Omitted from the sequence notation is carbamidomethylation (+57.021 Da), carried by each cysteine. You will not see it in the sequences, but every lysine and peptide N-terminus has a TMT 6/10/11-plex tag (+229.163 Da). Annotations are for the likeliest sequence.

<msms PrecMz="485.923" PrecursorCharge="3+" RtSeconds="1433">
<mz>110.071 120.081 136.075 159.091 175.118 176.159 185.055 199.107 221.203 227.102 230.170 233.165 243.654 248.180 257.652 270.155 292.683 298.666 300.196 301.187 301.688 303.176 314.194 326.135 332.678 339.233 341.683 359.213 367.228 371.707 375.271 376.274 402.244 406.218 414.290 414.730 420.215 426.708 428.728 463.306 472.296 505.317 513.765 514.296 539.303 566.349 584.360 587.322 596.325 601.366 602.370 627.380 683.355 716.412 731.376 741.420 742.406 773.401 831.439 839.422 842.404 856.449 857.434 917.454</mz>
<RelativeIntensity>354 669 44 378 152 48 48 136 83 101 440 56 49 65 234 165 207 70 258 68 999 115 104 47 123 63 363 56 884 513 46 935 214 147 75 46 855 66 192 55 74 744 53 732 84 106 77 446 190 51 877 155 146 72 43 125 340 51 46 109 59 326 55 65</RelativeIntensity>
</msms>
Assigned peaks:
175.118: y1+
303.176: y2+
402.244: y3+
539.303: y4+
270.155: y4++
596.325: y5+
298.666: y5++
683.355: y6+
359.213: b1+
472.296: b2+
587.322: b3+
773.401: b4+
917.454: b6+
426.708: y7-NH3++
110.071: Imm-H
159.091: Imm-W
230.170: cleaved tag
Candidate: ELDWSGHVQR
Confidence: 99%
PTMs: only the fixed ones; Calculated mass: 1454.7469 Da; Share of listed intensity explained: 21%; Bonds covered: 9 of 9
Likely co-fragmented peptide: HFLDNPEK, charge 3, m/z 486.61; its peaks: y1+ 376.274, y2+ 505.317, b2+ 514.296, y3+ 602.370, b3+ 627.380, y4+ 716.412, b4+ 742.406, y5+ 831.439, b5+ 856.449

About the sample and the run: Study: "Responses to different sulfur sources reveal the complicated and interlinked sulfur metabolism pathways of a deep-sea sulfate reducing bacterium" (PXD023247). Sample species: Oceanidesulfovibrio marinus. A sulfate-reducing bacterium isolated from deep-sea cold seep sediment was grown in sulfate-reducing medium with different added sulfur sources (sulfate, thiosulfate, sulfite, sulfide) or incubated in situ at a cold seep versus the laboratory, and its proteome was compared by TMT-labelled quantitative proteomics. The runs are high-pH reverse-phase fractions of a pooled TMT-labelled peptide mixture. Conditions of this sample: run type: fraction series; strain: CS1; material: cells. The digest was prepared with trypsin. Instrument: Q Exactive Plus, HCD.